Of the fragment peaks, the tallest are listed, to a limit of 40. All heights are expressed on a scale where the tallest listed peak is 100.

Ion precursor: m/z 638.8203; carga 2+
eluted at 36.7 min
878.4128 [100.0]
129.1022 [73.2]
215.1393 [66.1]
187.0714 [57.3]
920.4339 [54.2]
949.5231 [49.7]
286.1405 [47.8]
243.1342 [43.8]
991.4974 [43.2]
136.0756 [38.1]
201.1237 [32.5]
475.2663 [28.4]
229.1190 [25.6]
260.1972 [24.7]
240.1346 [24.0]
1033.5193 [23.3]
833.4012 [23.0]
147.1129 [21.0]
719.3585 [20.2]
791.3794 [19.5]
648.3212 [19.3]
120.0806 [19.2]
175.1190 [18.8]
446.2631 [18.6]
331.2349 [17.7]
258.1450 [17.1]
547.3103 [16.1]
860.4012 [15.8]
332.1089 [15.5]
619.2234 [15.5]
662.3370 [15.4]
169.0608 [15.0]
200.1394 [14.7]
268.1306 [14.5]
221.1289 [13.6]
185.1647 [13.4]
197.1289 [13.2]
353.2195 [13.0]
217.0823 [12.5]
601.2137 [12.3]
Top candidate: EGVISEDTDAKL
Est. probability: 99%
PTMs: none
Elemental formula: C53H89N13O23
Calculated mass: 1275.6194 Da
Intensity explained: 39%
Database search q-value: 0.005
Precursor neutral mass: 1275.626 Da
Residues the ladder does not order: E1-G2, K11-L12
Fragment matches: 169.0608 b2-H2O | 187.0714 b2 | 258.1450 a3 | 260.1972 y2 | 268.1306 b3-H2O | 286.1405 b3 | 331.2349 y3 | 332.1089 internal-SED | 446.2631 y4 | 547.3103 y5 | 662.3370 y6 | 791.3794 y7 | 860.4012 y8-H2O | 878.4128 y8 | 991.4974 y9

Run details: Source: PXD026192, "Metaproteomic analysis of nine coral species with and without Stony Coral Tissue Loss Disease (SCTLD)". Sample conditions: organism: Pseudodiploria clivosa; material: coral nubbin (tissue with skeleton). Proteins were subjected to digestion with trypsin. MS instrument: Orbitrap Fusion Lumos.